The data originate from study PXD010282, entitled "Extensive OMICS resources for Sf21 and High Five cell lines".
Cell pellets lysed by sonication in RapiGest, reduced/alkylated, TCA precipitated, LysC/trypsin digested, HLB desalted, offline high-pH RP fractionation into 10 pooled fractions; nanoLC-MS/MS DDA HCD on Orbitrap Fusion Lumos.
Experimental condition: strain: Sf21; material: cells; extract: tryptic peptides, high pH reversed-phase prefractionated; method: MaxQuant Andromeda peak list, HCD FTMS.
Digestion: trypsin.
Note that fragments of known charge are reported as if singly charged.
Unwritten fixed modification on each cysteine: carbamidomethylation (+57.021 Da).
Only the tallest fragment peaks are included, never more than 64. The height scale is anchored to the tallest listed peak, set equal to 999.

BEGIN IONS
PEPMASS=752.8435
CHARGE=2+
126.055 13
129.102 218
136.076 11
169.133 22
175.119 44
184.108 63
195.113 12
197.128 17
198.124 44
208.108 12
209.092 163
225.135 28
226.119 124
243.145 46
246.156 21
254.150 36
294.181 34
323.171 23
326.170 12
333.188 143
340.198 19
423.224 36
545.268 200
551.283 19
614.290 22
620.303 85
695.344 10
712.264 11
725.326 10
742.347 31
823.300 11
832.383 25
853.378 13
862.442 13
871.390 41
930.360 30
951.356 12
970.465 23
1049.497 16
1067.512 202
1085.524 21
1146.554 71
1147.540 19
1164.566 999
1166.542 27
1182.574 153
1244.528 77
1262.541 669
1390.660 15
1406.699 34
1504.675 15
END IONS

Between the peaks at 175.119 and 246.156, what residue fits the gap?
The gap amounts to 71.037; the matching residue is alanine (A) at residue mass 71.037.

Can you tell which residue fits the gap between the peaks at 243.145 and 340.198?
The peaks are 97.053 apart, matching proline (P) with residue mass 97.053.

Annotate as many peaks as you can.
169.13,internal-PV-CO
175.12,y1+
195.11,internal-PP
197.13,internal-PV
225.14,b2-H2O+
226.12,b2-NH3+
243.15,b2+
246.16,y2+
294.18,internal-PPV
323.17,b3-NH3+
326.17,internal-PVE
333.19,y3+
340.20,b3+
423.22,internal-PPVE
545.27,y5+
551.28,internal-PPVEQ
614.29,y6-H3PO4+
712.26,y6+
742.35,y7-H3PO4+
823.30,y7-NH3+
862.44,b8-H3PO4+
871.39,y8-H3PO4+
951.36,y8-H2O+
970.47,y9-H3PO4+
1067.51,y10-H3PO4+
1164.57,y11-H3PO4+
1244.53,y11-H2O+
1262.54,y11+
1504.68,prec+

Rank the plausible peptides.
NKPPVEQS(ph)PDSAR (confidence 99%)

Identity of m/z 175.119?
The ion y1+ gives the peak at m/z 175.119; it corresponds to the last residue (R), charge 1+.